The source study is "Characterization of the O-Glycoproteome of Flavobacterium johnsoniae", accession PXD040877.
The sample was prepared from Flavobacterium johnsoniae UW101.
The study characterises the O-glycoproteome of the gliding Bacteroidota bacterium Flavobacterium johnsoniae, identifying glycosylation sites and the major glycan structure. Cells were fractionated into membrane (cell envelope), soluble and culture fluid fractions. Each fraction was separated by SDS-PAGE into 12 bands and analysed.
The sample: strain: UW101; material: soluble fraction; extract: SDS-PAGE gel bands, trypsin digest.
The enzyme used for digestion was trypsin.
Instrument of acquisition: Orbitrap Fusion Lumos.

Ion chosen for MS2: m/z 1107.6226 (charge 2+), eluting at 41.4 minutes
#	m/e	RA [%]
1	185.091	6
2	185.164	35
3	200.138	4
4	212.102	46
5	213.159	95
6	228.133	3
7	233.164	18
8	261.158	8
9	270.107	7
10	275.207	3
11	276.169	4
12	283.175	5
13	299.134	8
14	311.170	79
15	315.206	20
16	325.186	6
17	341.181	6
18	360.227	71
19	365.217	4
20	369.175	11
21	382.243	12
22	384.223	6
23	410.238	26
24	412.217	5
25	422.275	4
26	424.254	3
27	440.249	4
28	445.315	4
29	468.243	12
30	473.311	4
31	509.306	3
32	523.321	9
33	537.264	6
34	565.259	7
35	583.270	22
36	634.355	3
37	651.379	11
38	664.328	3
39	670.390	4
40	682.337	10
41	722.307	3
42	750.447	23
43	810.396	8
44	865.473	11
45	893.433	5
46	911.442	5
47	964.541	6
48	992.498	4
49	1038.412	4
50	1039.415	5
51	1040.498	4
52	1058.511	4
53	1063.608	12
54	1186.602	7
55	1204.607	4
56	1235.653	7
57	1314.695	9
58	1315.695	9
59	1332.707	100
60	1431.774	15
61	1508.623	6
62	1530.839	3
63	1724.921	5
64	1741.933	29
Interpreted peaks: 275.207 y2+, 422.275 y3+, 523.321 y4+, 651.379 y5+, 750.447 y6+, 865.473 y7+, 964.541 y8+, 1063.608 y9+, 1235.653 y11+, 1332.707 y12+, 1431.774 y13+, 1530.839 y14+, 1741.933 y16+, 213.159 b2+, 360.227 b3+, 473.311 b4+, 634.355 y5-NH3+, 1314.695 y12-H2O+, 1724.921 y16-NH3+, 185.164 a2+, 445.315 a4+, 200.138 internal VQ-CO, 212.102 internal PN, 228.133 internal VQ, 233.164 internal IF-CO, 261.158 internal IF, 270.107 internal PGD, 276.169 internal FK, 311.170 internal PNV, 325.186 internal IPN, 369.175 internal VPGD, 410.238 internal PNVV, 424.254 internal IPNV, 468.243 internal PGDVV, 583.270 internal PGDVVD, 1315.695 y12-H2O+ isotope
Peptide call: VIFIPNVVPGDVVDVQTFKK - 99%
Modified residues: none; Elemental formula: C105H168N24O28; Share of listed intensity explained: 81%; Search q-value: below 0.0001; Order not fixed by the main ion series: V1-I2, P5-N6, G10-D11